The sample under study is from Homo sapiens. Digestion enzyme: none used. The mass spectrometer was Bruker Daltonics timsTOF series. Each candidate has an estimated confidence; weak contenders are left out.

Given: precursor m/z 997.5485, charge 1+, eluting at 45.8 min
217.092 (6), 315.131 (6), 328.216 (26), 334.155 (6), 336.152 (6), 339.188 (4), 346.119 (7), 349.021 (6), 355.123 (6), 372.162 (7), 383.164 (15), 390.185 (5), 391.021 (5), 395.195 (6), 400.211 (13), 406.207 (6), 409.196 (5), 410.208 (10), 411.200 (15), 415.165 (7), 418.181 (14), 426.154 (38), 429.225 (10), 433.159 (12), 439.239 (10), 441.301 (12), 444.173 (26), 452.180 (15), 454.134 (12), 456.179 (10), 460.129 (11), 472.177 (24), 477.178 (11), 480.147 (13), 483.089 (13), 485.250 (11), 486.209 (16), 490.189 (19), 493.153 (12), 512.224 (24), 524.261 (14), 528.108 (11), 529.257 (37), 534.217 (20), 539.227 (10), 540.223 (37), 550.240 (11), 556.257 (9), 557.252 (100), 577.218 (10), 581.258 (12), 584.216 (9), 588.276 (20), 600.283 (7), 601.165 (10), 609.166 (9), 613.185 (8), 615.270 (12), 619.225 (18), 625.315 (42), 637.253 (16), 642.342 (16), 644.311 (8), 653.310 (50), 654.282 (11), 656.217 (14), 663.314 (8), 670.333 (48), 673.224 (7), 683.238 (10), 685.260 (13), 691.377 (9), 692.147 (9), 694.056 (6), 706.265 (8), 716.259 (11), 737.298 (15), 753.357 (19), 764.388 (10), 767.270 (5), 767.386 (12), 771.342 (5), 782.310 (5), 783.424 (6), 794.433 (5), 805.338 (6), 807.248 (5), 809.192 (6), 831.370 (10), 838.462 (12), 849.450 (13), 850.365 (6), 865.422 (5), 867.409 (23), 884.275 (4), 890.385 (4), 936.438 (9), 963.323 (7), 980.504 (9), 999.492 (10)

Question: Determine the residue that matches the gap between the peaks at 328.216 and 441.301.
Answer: The residue matching the gap of 113.085 is leucine or isoleucine (L/I), residue mass 113.084.

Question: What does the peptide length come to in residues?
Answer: Length: 9 residues.

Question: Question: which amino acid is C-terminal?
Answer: L/I = leucine or isoleucine.

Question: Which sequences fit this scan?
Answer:
1) LEENALPVL (99%)

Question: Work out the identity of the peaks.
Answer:
| m/z | ion |
|---|---|
| 557.252 | b5 |
| 653.310 | b6-17 |
| 670.333 | b6 |
| 540.223 | b5-17 |
| 529.257 | a5 |
| 444.173 | internal EENA |
| 328.216 | y3 |
| 867.409 | y8-17 |
| 642.342 | a6 |
| 486.209 | b4 |
| 849.450 | b8-17 |
| 767.386 | b7 |
| 441.301 | y4 |
| 539.227 | b5-18 |
| 980.504 | precursor-17 |
| 372.162 | b3 |
| 315.131 | internal ENA |

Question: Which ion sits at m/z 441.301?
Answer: Peak at m/z 441.301, assigned y4: the last 4 residues (LPVL), charge 1+.